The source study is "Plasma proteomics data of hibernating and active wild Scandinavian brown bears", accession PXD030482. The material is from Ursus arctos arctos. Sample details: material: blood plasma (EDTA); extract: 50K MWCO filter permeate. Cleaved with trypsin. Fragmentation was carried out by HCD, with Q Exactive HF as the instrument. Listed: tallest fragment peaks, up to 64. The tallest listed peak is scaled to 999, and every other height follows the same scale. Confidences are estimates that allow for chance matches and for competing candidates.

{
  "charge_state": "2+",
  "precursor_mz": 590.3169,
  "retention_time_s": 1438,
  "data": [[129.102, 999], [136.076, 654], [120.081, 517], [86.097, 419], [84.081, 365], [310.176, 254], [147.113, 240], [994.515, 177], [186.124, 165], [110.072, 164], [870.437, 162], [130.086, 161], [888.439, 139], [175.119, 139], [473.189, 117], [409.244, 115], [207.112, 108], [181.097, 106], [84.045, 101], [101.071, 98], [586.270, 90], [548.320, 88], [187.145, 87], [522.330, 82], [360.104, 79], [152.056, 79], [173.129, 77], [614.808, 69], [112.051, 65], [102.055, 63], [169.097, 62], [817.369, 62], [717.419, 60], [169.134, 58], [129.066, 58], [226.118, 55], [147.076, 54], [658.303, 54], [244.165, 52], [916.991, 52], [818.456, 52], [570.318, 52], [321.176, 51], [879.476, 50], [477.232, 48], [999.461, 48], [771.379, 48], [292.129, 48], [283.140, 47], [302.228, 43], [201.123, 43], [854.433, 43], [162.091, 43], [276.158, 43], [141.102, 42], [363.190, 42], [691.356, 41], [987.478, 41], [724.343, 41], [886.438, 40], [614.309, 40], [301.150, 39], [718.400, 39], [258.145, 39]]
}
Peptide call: GKDN[+0.9840]EILVYK (confidence 95%)
Modified residues: deamidation on N4
Monoisotopic mass: 1178.6183 Da
Share of listed intensity explained: 56%
Bonds covered: 6 of 9
Neutral mass: 1178.619 Da
Annotation: 84.045 imm(E-H2O); 84.081 imm(K-NH3); 86.097 imm(L/I); 102.055 imm(E); 129.102 y1-H2O+; 130.086 y1-NH3+; 136.076 imm(Y); 147.113 y1+; 169.097 b2-NH3+; 186.124 b2+; 283.140 b3-H2O+; 301.150 b3+; 310.176 y2+; 360.104 int(DN[+0.9840]E); 409.244 y3+; 473.189 int(DN[+0.9840]EI); 522.330 y4+; 658.303 b6+; 879.476 y7+; 994.515 y8+